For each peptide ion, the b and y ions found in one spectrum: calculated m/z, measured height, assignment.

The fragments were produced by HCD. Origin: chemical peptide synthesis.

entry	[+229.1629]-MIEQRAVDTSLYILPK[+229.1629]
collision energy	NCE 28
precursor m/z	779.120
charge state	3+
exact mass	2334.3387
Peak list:
• 237.168 → 8 <y2²⁺>
• 293.710 → 3 <y3²⁺>
• 361.211 → 4 <b1>
• 376.276 → 12 <y1>
• 444.252 → 4 <b5²⁺>
• 473.328 → 100 <y2>
• 529.305 → 4 <b7²⁺>
• 586.413 → 29 <y3>
• 586.818 → 80 <b8²⁺>
• 603.337 → 11 <b3>
• 637.342 → 4 <b9²⁺>
• 680.858 → 8 <b10²⁺>
• 699.497 → 13 <y4>
• 737.400 → 25 <b11²⁺>
• 802.982 → 1 <y12²⁺>
• 818.932 → 46 <b12²⁺>
• 862.560 → 8 <y5>
• 867.012 → 11 <y13²⁺>
• 875.474 → 42 <b13²⁺>
• 931.533 → 2 <y14²⁺>
• 932.016 → 39 <b14²⁺>
• 975.644 → 1 <y6>
• 980.542 → 1 <b15²⁺>
• 988.075 → 3 <y15²⁺>
• 1163.724 → 11 <y8>

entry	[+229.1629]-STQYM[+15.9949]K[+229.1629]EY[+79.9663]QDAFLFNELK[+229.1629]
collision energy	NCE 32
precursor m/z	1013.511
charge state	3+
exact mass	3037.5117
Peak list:
• 317.202 → 22 <b1>
• 376.276 → 100 <y1>
• 418.250 → 14 <b2>
• 489.360 → 53 <y2>
• 546.308 → 21 <b3>
• 607.336 → 15 <b6²⁺>
• 618.402 → 18 <y3>
• 671.857 → 18 <b7²⁺>
• 709.372 → 20 <b4>
• 732.445 → 69 <y4>
• 793.372 → 11 <b8²⁺>
• 857.402 → 12 <b9²⁺>
• 879.514 → 76 <y5>
• 914.915 → 97 <b10²⁺>
• 950.434 → 39 <b11²⁺>
• 1023.968 → 45 <b12²⁺>
• 1080.510 → 32 <b13²⁺>
• 1092.063 → 11 <y13²⁺>
• 1139.666 → 29 <y7>
• 1154.044 → 13 <b14²⁺>
• 1210.703 → 73 <y8>
• 1325.730 → 10 <y9>
• 1453.789 → 14 <y10>

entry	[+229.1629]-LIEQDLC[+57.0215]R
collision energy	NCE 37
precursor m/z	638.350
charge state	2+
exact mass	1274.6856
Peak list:
• 175.119 → 45 <y1>
• 335.150 → 9 <y2>
• 343.254 → 49 <b1>
• 448.234 → 89 <y3>
• 456.338 → 31 <b2>
• 563.261 → 5 <y4>
• 585.381 → 29 <b3>
• 691.319 → 20 <y5>
• 713.440 → 14 <b4>
• 820.362 → 18 <y6>
• 828.466 → 100 <b5>
• 933.446 → 32 <y7>
• 941.551 → 15 <b6>
• 1101.581 → 15 <b7>